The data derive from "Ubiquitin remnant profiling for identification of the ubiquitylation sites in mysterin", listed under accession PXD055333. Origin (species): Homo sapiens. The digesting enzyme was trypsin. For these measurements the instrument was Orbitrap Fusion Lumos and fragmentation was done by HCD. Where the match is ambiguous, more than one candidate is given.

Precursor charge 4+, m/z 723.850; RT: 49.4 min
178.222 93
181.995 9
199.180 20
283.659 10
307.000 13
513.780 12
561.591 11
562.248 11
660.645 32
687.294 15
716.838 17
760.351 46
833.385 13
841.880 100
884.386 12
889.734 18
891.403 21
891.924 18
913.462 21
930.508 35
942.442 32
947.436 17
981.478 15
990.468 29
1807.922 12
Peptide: LLK[+114.0429]EGEEPTVYSDEEEPKDESARK
ID confidence: 0.90
Molecular formula: C122H194N32O49; Theoretical neutral mass: 2891.3672 Da; Explained intensity: 55%; Bonds covered: 6 of 23; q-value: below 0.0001; Protein: Membrane-associated progesterone receptor component 1 (PGRMC1, O00264); Residues: 170-193; Taxon: Homo sapiens
Fragment annotation: 199.180 = a2 | 561.591 = y14³⁺ | 660.645 = y17³⁺ | 716.838 = y12²⁺ | 760.351 = y13²⁺ | 841.880 = y14²⁺ | 891.403 = y15²⁺ | 913.462 = b7 | 930.508 = y8 | 981.478 = y17-H2O²⁺ | 990.468 = y17²⁺